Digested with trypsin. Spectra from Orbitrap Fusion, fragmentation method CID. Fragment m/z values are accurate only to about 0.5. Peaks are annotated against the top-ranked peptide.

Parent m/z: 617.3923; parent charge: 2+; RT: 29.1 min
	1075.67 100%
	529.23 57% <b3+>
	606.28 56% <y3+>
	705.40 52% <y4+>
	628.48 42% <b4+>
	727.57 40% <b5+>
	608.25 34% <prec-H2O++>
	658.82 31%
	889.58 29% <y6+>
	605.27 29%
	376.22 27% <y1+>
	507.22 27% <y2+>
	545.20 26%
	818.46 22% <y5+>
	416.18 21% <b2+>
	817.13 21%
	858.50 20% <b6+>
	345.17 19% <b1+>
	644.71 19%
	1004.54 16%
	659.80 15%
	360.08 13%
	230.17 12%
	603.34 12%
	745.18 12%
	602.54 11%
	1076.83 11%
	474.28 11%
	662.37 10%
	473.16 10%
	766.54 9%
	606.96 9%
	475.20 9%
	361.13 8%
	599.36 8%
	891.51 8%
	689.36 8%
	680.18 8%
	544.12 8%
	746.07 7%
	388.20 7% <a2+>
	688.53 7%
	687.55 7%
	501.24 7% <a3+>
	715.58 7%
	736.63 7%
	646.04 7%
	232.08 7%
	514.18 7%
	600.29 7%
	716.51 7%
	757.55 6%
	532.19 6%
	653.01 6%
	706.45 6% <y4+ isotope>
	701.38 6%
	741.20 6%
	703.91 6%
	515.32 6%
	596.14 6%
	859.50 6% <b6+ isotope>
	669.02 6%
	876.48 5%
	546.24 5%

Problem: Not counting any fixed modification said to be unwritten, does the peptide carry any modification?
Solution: Yes. Reportable: a TMT 6/10/11-plex tag on the N-terminus and a TMT 6/10/11-plex tag on K7.

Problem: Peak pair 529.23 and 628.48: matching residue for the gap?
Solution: The match is valine (V): gap 99.25, residue mass 99.07.

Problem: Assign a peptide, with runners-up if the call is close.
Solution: [TMT6plex]-DALVVMK[TMT6plex]
ID confidence: near certain, 99%